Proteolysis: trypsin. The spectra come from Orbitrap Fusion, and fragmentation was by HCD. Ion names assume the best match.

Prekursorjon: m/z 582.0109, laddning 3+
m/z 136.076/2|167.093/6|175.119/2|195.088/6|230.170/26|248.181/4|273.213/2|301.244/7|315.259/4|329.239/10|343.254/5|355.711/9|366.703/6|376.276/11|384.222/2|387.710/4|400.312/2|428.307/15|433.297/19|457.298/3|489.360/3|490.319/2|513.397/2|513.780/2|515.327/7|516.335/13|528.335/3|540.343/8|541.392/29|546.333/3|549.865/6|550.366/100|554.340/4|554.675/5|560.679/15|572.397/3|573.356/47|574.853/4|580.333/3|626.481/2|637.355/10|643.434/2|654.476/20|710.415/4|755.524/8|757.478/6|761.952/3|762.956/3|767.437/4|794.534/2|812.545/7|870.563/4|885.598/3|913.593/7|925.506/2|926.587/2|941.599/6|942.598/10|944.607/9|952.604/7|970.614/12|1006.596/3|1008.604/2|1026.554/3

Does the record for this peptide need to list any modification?
Yes, the peptide has a TMT 6/10/11-plex tag on the N-terminus, oxidation on M11 and a TMT 6/10/11-plex tag on K13.

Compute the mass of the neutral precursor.
By the relation M = (m/z − 1.00728) × 3, M is 1743.011 Da.

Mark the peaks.
376.28 (y1 +K[+229.1629]), 433.30 (y2 +G), 580.33 (y3 +M[+15.9949]), 637.36 (y4 +G), 387.71 (y5^2+ +H), 329.24 (b1 +[+229.1629]-V), 428.31 (b2 +V), 541.39 (b3 +L), 654.48 (b4 +I), 755.52 (b5 +T), 812.55 (b6 +G), 913.59 (b7 +T), 970.61 (b8 +G), 554.34 (b9^2+ +H), 516.34 (y3-64), 573.36 (y4-64), 710.42 (y5-64), 355.71 (y5-64^2+), 767.44 (y6-64), 925.51 (y8-64), 1026.55 (y9-64), 794.53 (b6-18), 952.60 (b8-18), 301.24 (a1), 400.31 (a2), 513.40 (a3), 626.48 (a4), 885.60 (a7), 560.68 (precursor-64^3+), 230.17 (tag ion)

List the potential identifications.
[+229.1629]-VVLITGTGHGM[+15.9949]GK[+229.1629] - 99%

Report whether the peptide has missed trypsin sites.
None were missed.

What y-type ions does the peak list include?
y1, y2, y3, y4 and y5.

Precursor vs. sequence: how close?
From the calculated m/z, 582.0112, an error of -0.6 ppm follows.